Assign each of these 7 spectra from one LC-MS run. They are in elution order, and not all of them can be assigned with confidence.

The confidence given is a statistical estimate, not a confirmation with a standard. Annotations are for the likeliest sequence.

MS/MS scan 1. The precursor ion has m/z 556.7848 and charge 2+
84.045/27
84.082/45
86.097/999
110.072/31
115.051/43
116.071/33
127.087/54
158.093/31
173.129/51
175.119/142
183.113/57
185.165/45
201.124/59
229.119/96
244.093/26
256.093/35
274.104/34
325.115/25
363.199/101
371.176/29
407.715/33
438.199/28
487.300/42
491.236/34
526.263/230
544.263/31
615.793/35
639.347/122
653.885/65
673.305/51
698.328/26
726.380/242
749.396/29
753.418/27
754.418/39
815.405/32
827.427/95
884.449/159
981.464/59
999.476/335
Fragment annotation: 175.119 -> y1, 363.199 -> y3, 526.263 -> y4, 639.347 -> y5, 726.380 -> y6, 827.427 -> y7, 884.449 -> y8, 999.476 -> y9, 229.119 -> b2, 158.093 -> y1-NH3, 981.464 -> y9-H2O, 491.236 -> y9-H2O++, 201.124 -> a2, 256.093 -> int. N(deam)GT-H2O, 274.104 -> int. N(deam)GT, 86.097 -> imm. L/I
Peptide: LN(deam)GTSLYSTR (0.99)
Molecular formula: C47H77N13O18
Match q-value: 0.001
Protein: Arginine--tRNA ligase (argS, Q6LYG5)

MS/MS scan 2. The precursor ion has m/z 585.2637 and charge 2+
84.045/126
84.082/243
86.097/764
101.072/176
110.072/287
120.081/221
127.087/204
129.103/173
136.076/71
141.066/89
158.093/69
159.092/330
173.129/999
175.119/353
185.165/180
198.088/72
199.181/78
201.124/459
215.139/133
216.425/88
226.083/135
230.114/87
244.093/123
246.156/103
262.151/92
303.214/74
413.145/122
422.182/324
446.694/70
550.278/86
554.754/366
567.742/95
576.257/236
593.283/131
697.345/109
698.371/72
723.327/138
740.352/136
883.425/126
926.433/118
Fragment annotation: 175.119 -> y1, 262.151 -> y2, 422.182 -> y3, 593.283 -> y4, 740.352 -> y5, 926.433 -> y6, 244.093 -> b2, 158.093 -> y1-NH3, 723.327 -> y5-NH3, 226.083 -> b2-H2O, 413.145 -> b3-NH3, 101.072 -> a1, 576.257 -> precursor-H2O++, 84.045 -> imm. Q-NH3, 120.081 -> imm. F, 159.092 -> imm. W
Peptide: QDWFK(carb)C(cam)SR (0.90)
Molecular formula: C50H72N16O15S
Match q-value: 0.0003
Protein: Large ribosomal subunit protein eL32 (rpl32e, Q6LXD6)

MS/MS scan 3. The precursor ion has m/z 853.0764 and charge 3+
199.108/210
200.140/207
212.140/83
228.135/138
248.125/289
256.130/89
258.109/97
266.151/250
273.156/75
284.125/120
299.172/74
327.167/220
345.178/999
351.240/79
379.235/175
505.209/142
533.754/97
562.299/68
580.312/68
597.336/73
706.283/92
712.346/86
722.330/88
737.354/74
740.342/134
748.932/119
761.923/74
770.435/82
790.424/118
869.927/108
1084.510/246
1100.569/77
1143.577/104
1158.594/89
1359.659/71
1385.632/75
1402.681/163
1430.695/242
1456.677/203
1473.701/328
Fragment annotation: 248.125 -> y2, 345.178 -> y3, 505.209 -> y4, 706.283 -> y7, 1084.510 -> y11, 790.424 -> b6, 1158.594 -> b10, 1473.701 -> b13, 737.354 -> b13++, 869.927 -> b16++, 327.167 -> y3-H2O, 284.125 -> b2-NH3, 199.108 -> b3-NH3++, 1385.632 -> b12-NH3, 1456.677 -> b13-NH3, 273.156 -> a2, 228.135 -> int. LGG, 266.151 -> int. APP, 299.172 -> int. ALGG, 379.235 -> int. PPAL
Peptide: K(carb)ELGYRPGVDDEAPPALGGSC(cam)PTQ (0.20) / (carb)-KELGYRPGVDDEAPPALGGSC(cam)PTQ (0.15)
Localization is not certain.

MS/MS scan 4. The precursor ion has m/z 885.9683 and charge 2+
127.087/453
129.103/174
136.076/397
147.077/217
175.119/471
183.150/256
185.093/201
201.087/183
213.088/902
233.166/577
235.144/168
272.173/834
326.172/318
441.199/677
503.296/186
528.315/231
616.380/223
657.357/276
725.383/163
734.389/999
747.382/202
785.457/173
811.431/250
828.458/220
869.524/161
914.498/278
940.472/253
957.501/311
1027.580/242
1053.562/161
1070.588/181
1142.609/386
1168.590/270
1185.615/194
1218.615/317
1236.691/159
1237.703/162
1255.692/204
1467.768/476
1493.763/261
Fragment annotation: 175.119 -> y1, 272.173 -> y2, 828.458 -> y6, 957.501 -> y7, 1070.588 -> y8, 1185.615 -> y9, 811.431 -> y6-NH3, 940.472 -> y7-NH3, 1053.562 -> y8-NH3, 1168.590 -> y9-NH3, 1493.763 -> y12-NH3, 747.382 -> y12-NH3++, 233.166 -> a2, 326.172 -> int. LPD, 441.199 -> int. PDID
Peptide: FLPDIDLEK(cam)EEIPR (0.15) / FLPDIDLEKEE(cam)IPR (0.10) / FLPDIDLEKE(cam)EIPR (0.10)
Localization is not certain.

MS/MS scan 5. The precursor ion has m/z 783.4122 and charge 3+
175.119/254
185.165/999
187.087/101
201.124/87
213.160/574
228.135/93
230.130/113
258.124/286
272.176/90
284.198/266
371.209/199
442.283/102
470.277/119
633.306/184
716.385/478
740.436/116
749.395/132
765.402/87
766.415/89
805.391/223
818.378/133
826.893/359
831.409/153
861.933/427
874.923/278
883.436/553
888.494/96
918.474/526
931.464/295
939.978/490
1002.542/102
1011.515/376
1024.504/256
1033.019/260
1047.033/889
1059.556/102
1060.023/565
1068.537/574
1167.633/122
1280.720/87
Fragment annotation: 175.119 -> y1, 716.385 -> y5, 831.409 -> y6, 633.306 -> y9++, 826.893 -> y12++, 883.436 -> y13++, 939.978 -> y14++, 1033.019 -> y15++, 1068.537 -> y16++, 213.160 -> b2, 284.198 -> b3, 470.277 -> b4, 818.378 -> y12-NH3++, 874.923 -> y13-NH3++, 931.464 -> y14-NH3++, 1024.504 -> y15-NH3++, 1060.023 -> y16-NH3++, 185.165 -> a2, 442.283 -> a4, 201.124 -> int. LS, 230.130 -> int. AW-CO, 258.124 -> int. AW, 371.209 -> int. IAW
Peptide: VIAWLLSK(carb)EYRDDWIQNR (0.85)
Molecular formula: C107H162N30O30
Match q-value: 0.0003

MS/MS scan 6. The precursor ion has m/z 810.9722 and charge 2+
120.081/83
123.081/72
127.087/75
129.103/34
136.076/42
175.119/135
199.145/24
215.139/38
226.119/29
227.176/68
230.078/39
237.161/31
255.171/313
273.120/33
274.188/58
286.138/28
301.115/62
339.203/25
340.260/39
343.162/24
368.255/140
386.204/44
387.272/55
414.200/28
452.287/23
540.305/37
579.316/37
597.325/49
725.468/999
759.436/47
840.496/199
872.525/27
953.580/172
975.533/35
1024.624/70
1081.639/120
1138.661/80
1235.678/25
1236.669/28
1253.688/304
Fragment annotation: 175.119 -> y1, 274.188 -> y2, 387.272 -> y3, 725.468 -> y6, 840.496 -> y7, 953.580 -> y8, 1024.624 -> y9, 1081.639 -> y10, 1138.661 -> y11, 1253.688 -> y12, 255.171 -> b2, 368.255 -> b3, 540.305 -> b5, 597.325 -> b6, 1235.678 -> y12-H2O, 1236.669 -> y12-NH3, 237.161 -> b2-H2O, 579.316 -> b6-H2O, 227.176 -> a2, 340.260 -> a3, 226.119 -> int. PQ, 230.078 -> int. DGG, 301.115 -> int. DGGA, 339.203 -> int. PQL, 343.162 -> int. LDGG, 452.287 -> int. PQLI
Peptide: (fo)-LLLDGGAIDPQLIVR (0.85)
Molecular formula: C73H125N19O22
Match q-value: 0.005
Protein: Elongation factor 1-alpha (tuf, Q6LXI1)

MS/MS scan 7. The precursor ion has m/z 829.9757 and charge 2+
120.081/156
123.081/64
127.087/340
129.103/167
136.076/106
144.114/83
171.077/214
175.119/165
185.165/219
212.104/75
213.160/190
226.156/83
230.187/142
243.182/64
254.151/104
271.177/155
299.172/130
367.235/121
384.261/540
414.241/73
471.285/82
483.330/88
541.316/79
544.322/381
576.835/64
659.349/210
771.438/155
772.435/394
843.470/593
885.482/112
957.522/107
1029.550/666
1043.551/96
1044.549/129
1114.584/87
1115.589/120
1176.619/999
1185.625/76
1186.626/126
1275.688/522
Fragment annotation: 175.119 -> y1, 544.322 -> y5, 659.349 -> y6, 772.435 -> y7, 843.470 -> y8, 1029.550 -> y9, 1176.619 -> y10, 1275.688 -> y11, 213.160 -> b2, 384.261 -> b3, 483.330 -> b4, 367.235 -> b3-NH3, 185.165 -> a2, 243.182 -> int. VK(carb)-CO, 271.177 -> int. VK(carb), 299.172 -> int. ANL, 120.081 -> imm. F
Peptide: IVK(carb)VFWALDANLAR (0.90)
Molecular formula: C78H123N21O19
Protein: A-type ATP synthase subunit A (atpA, Q6LYE7)

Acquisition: The sample comes from Methanococcus maripaludis. Cell pellets lysed in urea/thiourea, reduced with DTT, alkylated with iodoacetamide, trypsin digested, ZipTip C18 desalted; nanoLC on Acclaim PepMap C18 with label-free DDA on a Q Exactive HF via NanoMate. The sample: strain: JJ (DSM 2067); genome: CP026606; material: cells; medium: McSe medium. Digestion enzyme: trypsin. MS2 fragmentation method: HCD.